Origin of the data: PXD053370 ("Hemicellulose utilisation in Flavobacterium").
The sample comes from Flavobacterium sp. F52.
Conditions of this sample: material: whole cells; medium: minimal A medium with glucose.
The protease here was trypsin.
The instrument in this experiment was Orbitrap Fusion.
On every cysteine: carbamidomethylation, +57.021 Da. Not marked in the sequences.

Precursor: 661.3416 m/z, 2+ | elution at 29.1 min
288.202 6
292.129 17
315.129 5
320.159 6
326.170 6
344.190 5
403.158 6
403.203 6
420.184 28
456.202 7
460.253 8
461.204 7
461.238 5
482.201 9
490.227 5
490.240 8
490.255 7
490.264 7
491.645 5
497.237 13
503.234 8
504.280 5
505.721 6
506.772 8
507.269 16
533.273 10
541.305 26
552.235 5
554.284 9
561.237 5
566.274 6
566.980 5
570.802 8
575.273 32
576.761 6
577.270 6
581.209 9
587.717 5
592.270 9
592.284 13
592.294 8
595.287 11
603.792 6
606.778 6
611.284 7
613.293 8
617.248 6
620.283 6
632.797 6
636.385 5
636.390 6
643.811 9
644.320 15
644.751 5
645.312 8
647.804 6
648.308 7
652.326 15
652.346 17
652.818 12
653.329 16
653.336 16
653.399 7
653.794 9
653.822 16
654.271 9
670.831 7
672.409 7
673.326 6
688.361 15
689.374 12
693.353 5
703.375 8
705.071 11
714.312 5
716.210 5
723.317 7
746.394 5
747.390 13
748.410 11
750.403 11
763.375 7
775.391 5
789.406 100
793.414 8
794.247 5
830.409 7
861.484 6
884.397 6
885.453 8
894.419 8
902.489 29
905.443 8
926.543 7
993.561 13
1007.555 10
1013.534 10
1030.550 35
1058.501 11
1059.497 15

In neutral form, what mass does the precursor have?
With 1.00728 as the proton mass, (m/z − 1.00728) × 2 = 1320.669 Da.

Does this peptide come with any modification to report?
The answer is no.

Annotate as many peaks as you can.
292.129 b2; 403.158 b3-NH3; 420.184 b3; 460.253 y4; 506.772 y9-H2O^2+; 507.269 y9-NH3^2+; 533.273 b4; 570.802 y10-H2O^2+; 575.273 y5; 652.326 p-H2O^2+; 652.818 p-NH3^2+; 688.361 y6; 747.390 b6; 789.406 y7; 885.453 y8-NH3; 902.489 y8; 1013.534 y9-NH3; 1030.550 y9

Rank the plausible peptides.
YQQITLDVADR [0.99]

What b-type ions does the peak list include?
b2, b3, b4 and b6.